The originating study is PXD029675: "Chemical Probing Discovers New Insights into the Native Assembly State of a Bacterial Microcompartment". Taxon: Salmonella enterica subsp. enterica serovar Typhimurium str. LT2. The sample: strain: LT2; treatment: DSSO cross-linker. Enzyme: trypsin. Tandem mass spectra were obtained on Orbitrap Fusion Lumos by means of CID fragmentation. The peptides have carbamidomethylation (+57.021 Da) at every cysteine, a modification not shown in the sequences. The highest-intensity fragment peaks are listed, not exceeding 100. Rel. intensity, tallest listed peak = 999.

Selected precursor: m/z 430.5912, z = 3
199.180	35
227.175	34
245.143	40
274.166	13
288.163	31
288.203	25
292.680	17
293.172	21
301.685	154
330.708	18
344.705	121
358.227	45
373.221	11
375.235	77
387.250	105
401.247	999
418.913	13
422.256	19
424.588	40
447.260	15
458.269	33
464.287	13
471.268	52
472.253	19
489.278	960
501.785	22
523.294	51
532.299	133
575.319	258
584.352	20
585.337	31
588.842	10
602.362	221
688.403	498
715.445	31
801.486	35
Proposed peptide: LLGYQIINSLR
Reliability: 0.99
Close rivals: none found
Modifications: none
Molecular formula: C59H100N16O16
Precursor error: +1.1 ppm
Share of listed intensity explained: 67%
Backbone bonds with an ion: 8 of 10
Ions assigned: a2 (199.18), b2 (227.18), y4^2 (245.14), y2 (288.20), y5-18^2 (292.68), y5-17^2 (293.17), y5^2 (301.69), y6^2 (358.23), y3 (375.24), y7^2 (422.26), prec-18^3 (424.59), b4 (447.26), y4-18 (471.27), y4-17 (472.25), y4 (489.28), y9-18^2 (523.29), y9^2 (532.30), b5 (575.32), y5-18 (584.35), y5-17 (585.34), y10^2 (588.84), y5 (602.36), b6 (688.40), y6 (715.45), b7 (801.49)